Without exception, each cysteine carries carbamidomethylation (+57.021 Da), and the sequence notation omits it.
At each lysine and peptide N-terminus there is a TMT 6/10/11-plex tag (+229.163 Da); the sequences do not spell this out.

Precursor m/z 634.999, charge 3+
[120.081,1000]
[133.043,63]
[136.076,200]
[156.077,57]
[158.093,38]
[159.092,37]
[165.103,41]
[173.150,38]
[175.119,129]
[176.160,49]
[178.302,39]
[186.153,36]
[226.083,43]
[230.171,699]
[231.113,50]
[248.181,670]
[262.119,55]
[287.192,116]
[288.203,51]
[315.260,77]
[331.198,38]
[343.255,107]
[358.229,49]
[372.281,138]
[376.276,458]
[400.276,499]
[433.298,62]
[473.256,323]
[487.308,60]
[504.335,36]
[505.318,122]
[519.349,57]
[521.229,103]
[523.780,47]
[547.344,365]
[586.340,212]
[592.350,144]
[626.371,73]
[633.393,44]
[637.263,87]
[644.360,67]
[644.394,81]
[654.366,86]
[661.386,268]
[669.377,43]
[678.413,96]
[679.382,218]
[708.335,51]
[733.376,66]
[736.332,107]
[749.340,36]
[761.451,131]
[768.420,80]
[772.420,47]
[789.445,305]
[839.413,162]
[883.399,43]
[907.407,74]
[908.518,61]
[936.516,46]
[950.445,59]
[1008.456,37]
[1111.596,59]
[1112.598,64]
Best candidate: GIFNQFQCSSEK - 99%
PTMs: only the fixed ones
Bonds covered: 11 of 11
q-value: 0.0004
Species: Mus musculus
Precursor neutral mass: 1901.975 Da
Ion assignments: {"120.081": "imm(F)", "230.171": "intact tag", "400.276": "b2", "376.276": "y1", "547.344": "b3", "789.445": "b5", "661.386": "b4", "679.382": "y4", "839.413": "y5", "592.350": "y3", "372.281": "a2", "761.451": "a5", "505.318": "y2", "287.192": "b1", "644.360": "b4-17", "133.043": "imm(C(cam))", "908.518": "a6", "487.308": "y2-18", "950.445": "y6-17", "519.349": "a3", "262.119": "int FN", "772.420": "b5-17", "936.516": "b6", "633.393": "a4"}

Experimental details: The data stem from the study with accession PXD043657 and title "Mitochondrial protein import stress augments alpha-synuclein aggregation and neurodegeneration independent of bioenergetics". Biological source: Mus musculus. The sample: material: spinal cord, Triton X-100 insoluble fraction; extract: 0.5% Triton X-100 insoluble fraction. The protease used was trypsin. The mass spectrometer was Orbitrap Fusion Lumos.